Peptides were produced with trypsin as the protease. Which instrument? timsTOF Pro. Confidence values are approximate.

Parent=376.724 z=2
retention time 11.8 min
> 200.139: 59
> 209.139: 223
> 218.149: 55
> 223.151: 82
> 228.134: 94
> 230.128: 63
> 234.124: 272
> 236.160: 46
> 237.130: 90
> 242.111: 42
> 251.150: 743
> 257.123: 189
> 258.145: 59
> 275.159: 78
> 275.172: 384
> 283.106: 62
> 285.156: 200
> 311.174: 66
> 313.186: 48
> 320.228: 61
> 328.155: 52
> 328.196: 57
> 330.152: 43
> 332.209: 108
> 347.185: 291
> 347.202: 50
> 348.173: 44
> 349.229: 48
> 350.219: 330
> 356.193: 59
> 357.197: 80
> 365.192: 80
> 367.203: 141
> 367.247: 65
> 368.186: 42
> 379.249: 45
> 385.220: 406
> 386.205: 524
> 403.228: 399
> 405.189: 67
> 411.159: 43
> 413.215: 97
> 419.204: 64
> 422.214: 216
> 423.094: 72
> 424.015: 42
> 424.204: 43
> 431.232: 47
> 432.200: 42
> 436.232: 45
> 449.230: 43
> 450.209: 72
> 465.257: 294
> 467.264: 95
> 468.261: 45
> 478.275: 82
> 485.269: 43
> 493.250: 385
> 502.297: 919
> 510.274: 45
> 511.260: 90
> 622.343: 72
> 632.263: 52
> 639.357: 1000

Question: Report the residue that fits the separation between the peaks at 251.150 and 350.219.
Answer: Gap 99.069: valine (V), residue mass 99.068.

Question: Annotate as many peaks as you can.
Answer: {"y2": 218.15, "y3": 275.17, "y4": 403.23, "y5": 502.30, "y6": 639.36, "b2": 251.15, "b3": 350.22, "b4": 478.28, "y2-H2O": 200.14, "y3-NH3": 258.15, "y4-H2O": 385.22, "y4-NH3": 386.21, "y5-NH3": 485.27, "b3-H2O": 332.21, "a2": 223.15, "internal VQ": 228.13, "internal QGA": 257.12, "internal VQG": 285.16, "internal VQGA": 356.19, "internal HVQ": 365.19, "internal HVQG": 422.21}

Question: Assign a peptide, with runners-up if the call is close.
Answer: LHVQGAK (confidence 99%)

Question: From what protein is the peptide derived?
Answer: NADH-quinone oxidoreductase subunit F (nuoF, A0A0H3C9B9), residues 428 to 434.